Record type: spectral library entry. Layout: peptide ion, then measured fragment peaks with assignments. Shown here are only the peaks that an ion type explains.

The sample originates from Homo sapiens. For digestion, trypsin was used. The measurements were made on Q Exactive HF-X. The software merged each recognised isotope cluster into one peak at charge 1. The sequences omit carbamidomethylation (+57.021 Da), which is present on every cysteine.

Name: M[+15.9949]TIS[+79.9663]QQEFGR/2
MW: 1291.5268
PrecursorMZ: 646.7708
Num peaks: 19
221.0958 14 a2
231.0800 7 b2-H2O
232.1400 19 y2
249.0907 28 b2
362.1772 10 b3
379.2083 33 y3
508.2524 30 y4
524.2647 5 y9-H3PO4^2
619.2857 5 y5-NH3
636.3102 28 y5
687.3161 7 b6-H3PO4
746.3638 4 y6-H2O
747.3487 6 y6-NH3
764.3654 15 y6
816.3609 6 b7-H3PO4
833.3897 71 y7-H3PO4
931.3630 14 y7
946.4763 100 y8-H3PO4
1047.5138 20 y9-H3PO4
Certainty: firm

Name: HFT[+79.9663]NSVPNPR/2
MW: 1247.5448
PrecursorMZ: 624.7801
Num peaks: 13
255.1446 9 y2-NH3
257.1411 29 a2
272.1721 11 y2
285.1358 92 b2
368.1734 6 b3-H3PO4
466.2423 7 y4-NH3
483.2698 27 y4
582.3394 7 y5
669.3692 14 y6
748.2859 6 b6-H2O
783.4132 35 y7
866.4516 100 y8-H3PO4
1013.5221 40 y9-H3PO4
Certainty: firm

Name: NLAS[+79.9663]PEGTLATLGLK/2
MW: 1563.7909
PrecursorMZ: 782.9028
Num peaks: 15
200.1399 82 a2
211.1084 5 b2-NH3
228.1354 43 b2
282.1457 7 b3-NH3
299.1721 9 b3
317.2183 15 y3
368.1952 12 b4-H3PO4
531.3452 9 y5
602.3890 20 y6
715.4794 13 y7
873.5449 47 y9
1002.5832 22 y10
1099.6301 43 y11
1168.6603 21 y12-H3PO4
1239.6989 100 y13-H3PO4
Certainty: firm

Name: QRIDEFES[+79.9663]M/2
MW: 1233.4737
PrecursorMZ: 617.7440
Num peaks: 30
217.0822 2 DE-CO internal
219.0801 50 y2-H3PO4
245.0768 2 DE internal
267.1577 2 b2-H2O
268.1396 8 b2-NH3
277.1185 2 EF internal
285.1669 10 b2
317.0569 7 y2
321.6635 2 b5^2
348.1224 13 y3-H3PO4
358.1626 2 IDE internal
398.2531 4 b3
446.0989 2 y3
495.1928 8 y4-H3PO4
495.2675 3 b4-H2O
513.2811 39 b4
614.3244 11 a5
624.3143 6 b5-H2O
625.2960 20 b5-NH3
642.3214 100 b5
761.3951 31 a6
771.3796 8 b6-H2O
772.3639 23 b6-NH3
789.3896 84 b6
890.4385 19 a7
900.4211 4 b7-H2O
901.4089 6 b7-NH3
918.4311 37 b7
987.4543 30 b8-H3PO4
1008.4407 2 y8-H3PO4
Certainty: firm